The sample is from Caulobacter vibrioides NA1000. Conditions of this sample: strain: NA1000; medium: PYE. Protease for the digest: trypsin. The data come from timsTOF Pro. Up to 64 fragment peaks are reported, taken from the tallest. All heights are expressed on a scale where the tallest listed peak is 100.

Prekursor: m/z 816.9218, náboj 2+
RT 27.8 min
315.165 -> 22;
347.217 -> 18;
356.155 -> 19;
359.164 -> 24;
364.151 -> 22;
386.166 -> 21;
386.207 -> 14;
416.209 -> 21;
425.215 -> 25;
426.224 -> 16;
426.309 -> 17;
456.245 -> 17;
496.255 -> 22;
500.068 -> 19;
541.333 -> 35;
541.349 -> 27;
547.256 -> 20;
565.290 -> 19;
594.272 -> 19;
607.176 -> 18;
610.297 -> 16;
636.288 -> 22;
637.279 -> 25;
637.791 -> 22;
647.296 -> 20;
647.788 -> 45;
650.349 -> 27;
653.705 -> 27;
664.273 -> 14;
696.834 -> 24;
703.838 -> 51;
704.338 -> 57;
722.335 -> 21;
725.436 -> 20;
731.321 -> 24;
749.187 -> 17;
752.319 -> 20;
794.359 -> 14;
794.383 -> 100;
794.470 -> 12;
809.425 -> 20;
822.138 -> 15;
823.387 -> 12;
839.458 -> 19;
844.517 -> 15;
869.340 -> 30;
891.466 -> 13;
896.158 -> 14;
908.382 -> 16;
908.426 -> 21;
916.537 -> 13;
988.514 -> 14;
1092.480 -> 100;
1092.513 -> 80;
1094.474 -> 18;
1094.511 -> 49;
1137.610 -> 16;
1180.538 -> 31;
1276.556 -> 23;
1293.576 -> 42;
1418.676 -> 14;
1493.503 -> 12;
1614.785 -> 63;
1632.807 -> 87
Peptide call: LIINSPSNPSGGAYSR [0.99]
Mods: none
Formula: C70H113N21O24
Mass error: +1.4 ppm
Cleavages seen: 8 of 15
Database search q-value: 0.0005
From protein: Aminotransferase (CCNA_01603, A0A0H3C8I0)
Residues: 168-183
Precursor neutral mass: 1631.829 Da
Cleavage: one end was not made by the enzyme
Marked peaks:
- 425.215: y3
- 496.255: y4
- 610.297: y6
- 794.383: y8
- 908.426: y9
- 1092.513: y11
- 1293.576: y13
- 647.296: y13++
- 703.838: y14++
- 541.333: b5
- 839.458: b8
- 1137.610: b12
- 1276.556: y13-NH3
- 315.165: INS internal
- 356.155: NPSG internal
- 386.166: NSPS internal
- 704.338: y14++ isotope